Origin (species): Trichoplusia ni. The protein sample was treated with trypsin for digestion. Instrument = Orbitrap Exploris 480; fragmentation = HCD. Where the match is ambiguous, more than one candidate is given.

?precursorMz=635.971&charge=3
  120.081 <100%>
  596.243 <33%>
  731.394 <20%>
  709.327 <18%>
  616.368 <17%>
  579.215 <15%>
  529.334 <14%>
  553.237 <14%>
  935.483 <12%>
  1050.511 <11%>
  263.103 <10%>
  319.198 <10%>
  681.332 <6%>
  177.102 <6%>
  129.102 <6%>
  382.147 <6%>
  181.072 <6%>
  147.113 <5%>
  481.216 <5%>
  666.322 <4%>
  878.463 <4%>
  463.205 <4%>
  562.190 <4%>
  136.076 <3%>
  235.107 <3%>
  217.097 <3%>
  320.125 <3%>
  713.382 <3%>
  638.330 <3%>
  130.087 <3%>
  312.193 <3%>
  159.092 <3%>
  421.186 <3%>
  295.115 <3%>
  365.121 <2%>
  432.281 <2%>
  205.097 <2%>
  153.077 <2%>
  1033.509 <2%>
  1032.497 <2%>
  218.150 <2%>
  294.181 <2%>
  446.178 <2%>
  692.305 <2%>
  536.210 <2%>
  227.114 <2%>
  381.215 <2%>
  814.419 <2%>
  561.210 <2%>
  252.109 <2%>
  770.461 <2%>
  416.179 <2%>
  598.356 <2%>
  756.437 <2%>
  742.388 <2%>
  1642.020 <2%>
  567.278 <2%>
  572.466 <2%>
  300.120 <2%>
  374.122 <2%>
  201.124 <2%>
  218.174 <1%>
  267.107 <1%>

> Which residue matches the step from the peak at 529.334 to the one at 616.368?
The gap comes to 87.034. The residue that fits is serine (S), residue mass 87.032.

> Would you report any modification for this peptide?
Yep: carbamylation on the N-terminus.

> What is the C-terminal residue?
Lysine, symbol K.

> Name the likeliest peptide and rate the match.
(+43.01)-HNSVDIFDGFDSPLTAK
ID confidence: 90%
Other candidates: none close

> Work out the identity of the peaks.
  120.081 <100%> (F immonium)
  596.243 <33%> (b5)
  731.394 <20%> (y7)
  709.327 <18%> (b6)
  616.368 <17%> (y6)
  579.215 <15%> (b5-NH3)
  529.334 <14%> (y5)
  553.237 <14%> (?)
  935.483 <12%> (y9)
  1050.511 <11%> (y10)
  263.103 <10%> (int. FD)
  319.198 <10%> (y3)
  681.332 <6%> (a6)
  177.102 <6%> (int. GF-CO)
  129.102 <6%> (y1-H2O)
  382.147 <6%> (b3)
  181.072 <6%> (b1)
  147.113 <5%> (y1)
  481.216 <5%> (b4)
  666.322 <4%> (?)
  878.463 <4%> (y8)
  463.205 <4%> (b4-H2O)
  562.190 <4%> (?)
  136.076 <3%> (?)
  235.107 <3%> (int. FD-CO)
  217.097 <3%> (?)
  320.125 <3%> (int. FDG)
  713.382 <3%> (y7-H2O)
  638.330 <3%> (?)
  130.087 <3%> (y1-NH3)
  312.193 <3%> (int. PLT)
  159.092 <3%> (?)
  421.186 <3%> (?)
  295.115 <3%> (b2)
  365.121 <2%> (b3-NH3)
  432.281 <2%> (y4)
  205.097 <2%> (int. GF)
  153.077 <2%> (a1)
  1033.509 <2%> (y10-H2O 13C)
  1032.497 <2%> (y10-H2O)
  218.150 <2%> (y2)
  294.181 <2%> (int. PLT-H2O)
  446.178 <2%> (?)
  692.305 <2%> (b6-NH3)
  536.210 <2%> (?)
  227.114 <2%> (?)
  381.215 <2%> (?)
  814.419 <2%> (?)
  561.210 <2%> (?)
  252.109 <2%> (?)
  770.461 <2%> (?)
  416.179 <2%> (int. NSVD)
  598.356 <2%> (y6-H2O)
  756.437 <2%> (?)
  742.388 <2%> (?)
  1642.020 <2%> (?)
  567.278 <2%> (?)
  572.466 <2%> (?)
  300.120 <2%> (int. DSP)
  374.122 <2%> (?)
  201.124 <2%> (y2-NH3)
  218.174 <1%> (?)
  267.107 <1%> (?)